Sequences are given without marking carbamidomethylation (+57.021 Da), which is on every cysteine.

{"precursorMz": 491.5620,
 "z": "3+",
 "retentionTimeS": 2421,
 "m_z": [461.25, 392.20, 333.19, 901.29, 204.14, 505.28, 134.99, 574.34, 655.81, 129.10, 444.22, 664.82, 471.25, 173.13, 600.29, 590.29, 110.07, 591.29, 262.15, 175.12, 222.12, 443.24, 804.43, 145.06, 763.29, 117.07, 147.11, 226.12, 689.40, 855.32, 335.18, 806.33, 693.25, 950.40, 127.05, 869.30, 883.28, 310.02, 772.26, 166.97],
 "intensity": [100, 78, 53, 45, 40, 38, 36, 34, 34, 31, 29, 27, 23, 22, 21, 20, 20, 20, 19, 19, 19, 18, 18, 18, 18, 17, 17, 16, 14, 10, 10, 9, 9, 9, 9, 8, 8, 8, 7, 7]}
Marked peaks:
147.11 → y1
204.14 → y2
335.18 → y3
392.20 → y4
505.28 → y5
804.43 → y8
471.25 → y9²⁺
600.29 → y11²⁺
664.82 → y12²⁺
145.06 → b2
855.32 → b8
129.10 → y1-H2O
591.29 → y11-H2O²⁺
655.81 → y12-H2O²⁺
127.05 → b2-H2O
950.40 → b9-H2O
117.07 → a2
110.07 → imm(H)
Best candidate: GSEEEHDALIGMGK
Posterior probability: 0.99
Lower-ranked matches: none
Precursor error: +1.9 ppm
Matched intensity: 46%
Bond coverage: 10 of 13
Measured neutral mass: 1471.664 Da
Order taken from the database: G1-S2, D7-A8

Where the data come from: organism=Homo sapiens. Peptides were generated by digestion with trypsin. These are HCD spectra.